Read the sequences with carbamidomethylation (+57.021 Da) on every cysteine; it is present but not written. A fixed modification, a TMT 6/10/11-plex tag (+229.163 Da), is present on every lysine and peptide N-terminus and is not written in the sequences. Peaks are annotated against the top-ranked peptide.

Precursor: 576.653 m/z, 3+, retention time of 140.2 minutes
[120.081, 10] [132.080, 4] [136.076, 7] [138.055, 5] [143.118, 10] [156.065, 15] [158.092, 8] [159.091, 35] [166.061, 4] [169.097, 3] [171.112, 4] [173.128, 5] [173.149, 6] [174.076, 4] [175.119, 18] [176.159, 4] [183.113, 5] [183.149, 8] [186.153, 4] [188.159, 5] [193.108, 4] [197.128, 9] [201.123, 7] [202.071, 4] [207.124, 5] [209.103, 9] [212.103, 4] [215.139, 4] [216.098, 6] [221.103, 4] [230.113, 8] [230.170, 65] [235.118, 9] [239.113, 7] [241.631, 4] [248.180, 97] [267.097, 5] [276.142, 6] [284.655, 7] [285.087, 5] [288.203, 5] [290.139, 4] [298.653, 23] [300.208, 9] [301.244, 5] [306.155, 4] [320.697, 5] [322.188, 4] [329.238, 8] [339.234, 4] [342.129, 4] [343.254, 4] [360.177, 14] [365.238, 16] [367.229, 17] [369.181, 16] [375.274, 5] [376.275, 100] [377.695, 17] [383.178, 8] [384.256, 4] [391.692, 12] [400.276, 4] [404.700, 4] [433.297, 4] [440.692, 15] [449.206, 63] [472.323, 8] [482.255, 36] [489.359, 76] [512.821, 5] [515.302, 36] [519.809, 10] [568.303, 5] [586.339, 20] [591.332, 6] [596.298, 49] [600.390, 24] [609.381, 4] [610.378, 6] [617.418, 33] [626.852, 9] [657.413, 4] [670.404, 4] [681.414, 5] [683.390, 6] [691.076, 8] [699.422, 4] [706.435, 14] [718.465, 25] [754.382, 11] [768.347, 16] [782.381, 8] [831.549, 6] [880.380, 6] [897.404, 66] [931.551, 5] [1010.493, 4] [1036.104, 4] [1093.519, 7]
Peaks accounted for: [(376.275, "y1"), (489.359, "y2"), (617.418, "y3"), (718.465, "y4"), (831.549, "y5"), (367.229, "b1"), (482.255, "b2"), (241.631, "b2++"), (596.298, "b3"), (298.653, "b3++"), (782.381, "b4"), (391.692, "b4++"), (897.404, "b5"), (449.206, "b5++"), (1010.493, "b6"), (600.390, "y3-NH3"), (290.139, "b3-NH3++"), (383.178, "b4-NH3++"), (880.380, "b5-NH3"), (440.692, "b5-NH3++"), (1093.519, "b7-H2O"), (339.234, "a1"), (568.303, "a3"), (754.382, "a4"), (197.128, "internal LT-H2O"), (212.103, "internal TQ-H2O"), (215.139, "internal LT"), (230.113, "internal TQ"), (159.091, "imm. W"), (230.170, "whole tag")]
Candidate sequences:
1. HDNWDLTQLK (prob. 99%)
Modified residues: only the fixed ones
Monoisotopic mass: 1726.9408 Da
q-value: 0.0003
Source protein: Serum paraoxonase/lactonase 3 (PON3, Q15166)
Position in protein: 250-259
Protein's organism: Homo sapiens
Order taken from the database: none

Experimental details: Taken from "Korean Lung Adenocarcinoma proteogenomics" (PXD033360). The sample was prepared from Homo sapiens. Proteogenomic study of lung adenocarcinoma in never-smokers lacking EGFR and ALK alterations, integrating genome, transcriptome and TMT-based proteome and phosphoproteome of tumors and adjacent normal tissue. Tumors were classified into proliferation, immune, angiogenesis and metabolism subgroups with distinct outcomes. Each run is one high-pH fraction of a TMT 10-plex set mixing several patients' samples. Experimental condition: material: lung tissue; clinical group: never-smoker lung adenocarcinoma without EGFR or ALK alteration; extract: tryptic peptides, high-pH reversed-phase fraction, global proteome; fraction: 20. The digestion used trypsin. Spectra were acquired by HCD fragmentation; the instrument was Q Exactive.